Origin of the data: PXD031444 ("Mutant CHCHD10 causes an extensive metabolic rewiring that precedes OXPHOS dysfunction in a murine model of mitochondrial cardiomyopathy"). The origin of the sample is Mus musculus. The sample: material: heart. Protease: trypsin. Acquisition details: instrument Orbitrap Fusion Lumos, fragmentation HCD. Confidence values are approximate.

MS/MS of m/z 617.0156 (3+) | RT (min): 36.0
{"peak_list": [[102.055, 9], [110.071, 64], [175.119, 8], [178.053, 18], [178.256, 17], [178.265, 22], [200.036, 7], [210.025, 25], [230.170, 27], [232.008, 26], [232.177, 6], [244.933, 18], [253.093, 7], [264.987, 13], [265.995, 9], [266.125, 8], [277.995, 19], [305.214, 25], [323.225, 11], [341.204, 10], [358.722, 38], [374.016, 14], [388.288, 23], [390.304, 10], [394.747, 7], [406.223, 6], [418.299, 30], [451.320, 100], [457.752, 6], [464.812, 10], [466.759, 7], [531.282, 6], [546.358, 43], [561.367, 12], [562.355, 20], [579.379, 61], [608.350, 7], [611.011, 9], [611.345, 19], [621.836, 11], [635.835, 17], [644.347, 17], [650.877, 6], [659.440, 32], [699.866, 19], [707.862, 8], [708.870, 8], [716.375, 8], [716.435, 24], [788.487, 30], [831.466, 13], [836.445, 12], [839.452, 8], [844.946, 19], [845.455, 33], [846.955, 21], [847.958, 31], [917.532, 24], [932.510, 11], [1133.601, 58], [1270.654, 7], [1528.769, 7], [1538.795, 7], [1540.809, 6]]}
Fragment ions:
451.32 → y1
579.38 → y2
716.44 → y3
358.72 → y3^2+
831.47 → y4
932.51 → y5
466.76 → y5^2+
531.28 → y6^2+
716.38 → y9^2+
418.30 → b1
546.36 → b2
659.44 → b3
788.49 → b4
917.53 → b5
1133.60 → b7
1270.65 → b8
635.84 → b8^2+
699.87 → b9^2+
561.37 → y2-H2O
562.36 → y2-NH3
457.75 → y5-H2O^2+
707.86 → y9-NH3^2+
390.30 → a1
611.01 → parent-H2O^3+
611.35 → parent-NH3^3+
253.09 → internal-DH
266.13 → internal-HQ
102.06 → imm E
110.07 → imm H
305.21 → cleaved tag
Interpretation: [TMTpro]-LQLEETDHQK[TMTpro] (0.99)
Molecular formula: C68[13C]14H135N17[15N]4O26
Precursor error: +0.6 ppm
Explained intensity: 60%
Protein match: Plectin (Plec, Q9QXS1)
Location: 2338-2347
Organism: Mus musculus
Observed mass: 1848.025 Da